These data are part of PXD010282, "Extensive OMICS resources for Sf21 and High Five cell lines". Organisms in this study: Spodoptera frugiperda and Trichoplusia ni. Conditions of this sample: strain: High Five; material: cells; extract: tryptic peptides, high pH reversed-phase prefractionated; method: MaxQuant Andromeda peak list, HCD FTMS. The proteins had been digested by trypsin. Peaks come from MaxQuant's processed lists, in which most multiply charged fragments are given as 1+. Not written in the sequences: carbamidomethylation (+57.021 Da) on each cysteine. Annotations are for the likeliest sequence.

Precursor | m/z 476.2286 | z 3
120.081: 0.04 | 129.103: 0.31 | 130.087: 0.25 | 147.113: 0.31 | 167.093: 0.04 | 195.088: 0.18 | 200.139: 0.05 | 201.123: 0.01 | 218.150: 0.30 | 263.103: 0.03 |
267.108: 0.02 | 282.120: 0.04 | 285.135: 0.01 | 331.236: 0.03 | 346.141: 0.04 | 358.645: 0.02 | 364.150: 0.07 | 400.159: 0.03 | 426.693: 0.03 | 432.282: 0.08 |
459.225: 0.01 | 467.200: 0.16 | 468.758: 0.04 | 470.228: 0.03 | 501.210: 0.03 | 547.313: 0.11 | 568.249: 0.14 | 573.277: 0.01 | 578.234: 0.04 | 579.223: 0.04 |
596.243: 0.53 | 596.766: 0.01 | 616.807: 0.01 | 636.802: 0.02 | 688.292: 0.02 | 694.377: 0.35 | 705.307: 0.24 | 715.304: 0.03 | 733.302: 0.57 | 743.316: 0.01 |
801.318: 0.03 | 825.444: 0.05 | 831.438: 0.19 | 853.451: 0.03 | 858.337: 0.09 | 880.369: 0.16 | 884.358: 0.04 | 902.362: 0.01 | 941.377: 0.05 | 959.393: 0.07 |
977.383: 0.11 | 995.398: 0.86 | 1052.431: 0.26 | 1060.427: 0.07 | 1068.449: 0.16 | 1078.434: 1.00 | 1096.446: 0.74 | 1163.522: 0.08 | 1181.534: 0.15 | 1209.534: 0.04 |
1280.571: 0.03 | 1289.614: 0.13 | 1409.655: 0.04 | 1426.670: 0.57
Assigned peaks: 147.11 is y1; 218.15 is y2; 331.24 is y3; 432.28 is y4; 547.31 is y5; 694.38 is y6; 831.44 is y7; 1289.61 is y12; 195.09 is b2; 282.12 is b3; 467.20 is b5; 596.24 is b6; 733.30 is b7; 880.37 is b8; 995.40 is b9; 1096.45 is b10; 1209.53 is b11; 1280.57 is b12; 129.10 is y1-H2O; 130.09 is y1-NH3; 200.14 is y2-H2O; 201.12 is y2-NH3; 636.80 is y12-NH3++; 578.23 is b6-H2O; 358.65 is b7-NH3++; 977.38 is b9-H2O; 1078.43 is b10-H2O; 167.09 is a2; 568.25 is a6; 705.31 is a7; 1068.45 is a10; 1181.53 is a11; 470.23 is prec-H2O+++; 1426.67 is prec; 263.10 is int(FD); 267.11 is int(EH); 285.14 is int(HF); 346.14 is int(FDT-H2O); 364.15 is int(FDT); 400.16 is int(HFD); 501.21 is int(HFDT); 120.08 is imm. F
Peptide call: HGSANEHFDTIAK
Assignment confidence: 99%
Other candidates: none
PTMs: none; Molecular formula: C61H91N19O21; Precursor error: +0.2 ppm; Share of listed intensity explained: 89%; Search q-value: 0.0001; Source protein: non-specific serine/threonine protein kinase (LOC113494461, A0A7E5VK74); Protein positions: 99-111; Neutral mass: 1425.664 Da